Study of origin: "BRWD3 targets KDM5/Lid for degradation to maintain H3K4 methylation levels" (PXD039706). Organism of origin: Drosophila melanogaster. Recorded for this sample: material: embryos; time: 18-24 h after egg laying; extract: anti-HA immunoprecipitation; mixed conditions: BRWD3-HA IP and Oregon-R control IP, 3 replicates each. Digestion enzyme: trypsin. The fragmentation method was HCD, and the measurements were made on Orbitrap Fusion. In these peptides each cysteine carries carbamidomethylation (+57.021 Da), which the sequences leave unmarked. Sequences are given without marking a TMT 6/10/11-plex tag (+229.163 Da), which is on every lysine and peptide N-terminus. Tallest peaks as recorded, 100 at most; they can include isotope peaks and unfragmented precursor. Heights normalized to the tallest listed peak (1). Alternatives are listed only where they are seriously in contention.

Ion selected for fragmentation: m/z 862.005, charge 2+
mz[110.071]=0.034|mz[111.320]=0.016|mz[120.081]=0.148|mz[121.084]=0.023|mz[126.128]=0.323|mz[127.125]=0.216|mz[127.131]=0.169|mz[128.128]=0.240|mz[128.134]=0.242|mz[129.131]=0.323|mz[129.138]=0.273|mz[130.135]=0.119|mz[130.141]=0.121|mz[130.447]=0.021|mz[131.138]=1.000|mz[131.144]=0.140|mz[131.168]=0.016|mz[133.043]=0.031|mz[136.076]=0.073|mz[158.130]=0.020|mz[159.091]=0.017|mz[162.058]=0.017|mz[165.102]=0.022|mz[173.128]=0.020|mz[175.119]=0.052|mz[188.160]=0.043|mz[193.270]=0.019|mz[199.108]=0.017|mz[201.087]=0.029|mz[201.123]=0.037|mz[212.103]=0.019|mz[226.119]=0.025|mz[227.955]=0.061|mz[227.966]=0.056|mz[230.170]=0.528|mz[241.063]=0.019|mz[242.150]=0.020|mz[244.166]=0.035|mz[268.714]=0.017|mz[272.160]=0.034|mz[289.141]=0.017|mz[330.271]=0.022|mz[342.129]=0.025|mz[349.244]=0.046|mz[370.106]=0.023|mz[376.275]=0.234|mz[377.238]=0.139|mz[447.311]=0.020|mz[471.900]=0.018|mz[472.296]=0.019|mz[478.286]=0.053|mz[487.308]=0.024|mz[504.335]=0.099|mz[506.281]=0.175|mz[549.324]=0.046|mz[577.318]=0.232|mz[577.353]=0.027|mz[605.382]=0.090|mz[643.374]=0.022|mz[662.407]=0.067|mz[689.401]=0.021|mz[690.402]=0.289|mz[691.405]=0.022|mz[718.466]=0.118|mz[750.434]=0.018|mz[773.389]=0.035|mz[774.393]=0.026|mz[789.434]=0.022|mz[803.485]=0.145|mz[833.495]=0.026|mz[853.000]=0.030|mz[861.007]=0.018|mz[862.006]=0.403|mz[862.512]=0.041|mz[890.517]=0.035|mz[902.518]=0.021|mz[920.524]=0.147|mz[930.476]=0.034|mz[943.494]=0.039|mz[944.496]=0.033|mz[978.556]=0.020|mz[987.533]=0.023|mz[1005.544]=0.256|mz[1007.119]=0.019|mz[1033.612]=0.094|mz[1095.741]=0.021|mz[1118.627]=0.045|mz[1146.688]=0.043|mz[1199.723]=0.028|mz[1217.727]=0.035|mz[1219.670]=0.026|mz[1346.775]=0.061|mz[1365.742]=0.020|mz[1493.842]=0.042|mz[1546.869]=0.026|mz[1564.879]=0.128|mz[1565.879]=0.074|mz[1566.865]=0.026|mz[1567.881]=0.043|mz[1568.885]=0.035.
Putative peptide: FEALISDLTQK (99%)
PTMs: only the fixed ones
Formula: C73[13C]8H133N15[15N]2O23
Share of listed intensity explained: 82%
Cleavages seen: 10 of 10
Stretches of unproven order: none
Peak annotations:
- 120.081: imm. F
- 121.084: imm. F+i
- 126.128: reporter
- 127.125: reporter
- 127.131: reporter
- 128.128: reporter
- 128.134: reporter
- 129.131: reporter
- 129.138: reporter
- 130.135: reporter
- 130.141: reporter
- 131.138: reporter
- 131.144: reporter
- 173.128: IS-28 internal
- 201.087: EA internal
- 201.123: IS internal
- 230.170: cleaved tag
- 349.244: a1
- 376.275: y1
- 377.238: b1
- 478.286: a2
- 487.308: y2-17
- 504.335: y2
- 506.281: b2
- 549.324: a3
- 577.318: b3
- 605.382: y3
- 662.407: a4
- 690.402: b4
- 691.405: b4+i
- 718.466: y4
- 803.485: b5
- 833.495: y5
- 853.000: p-18^2
- 862.006: p^2
- 862.512: p^2+i
- 890.517: b6
- 902.518: y6-18
- 920.524: y6
- 987.533: b7-18
- 1005.544: b7
- 1033.612: y7
- 1118.627: b8
- 1146.688: y8
- 1199.723: y9-18
- 1217.727: y9
- 1219.670: b9
- 1346.775: y10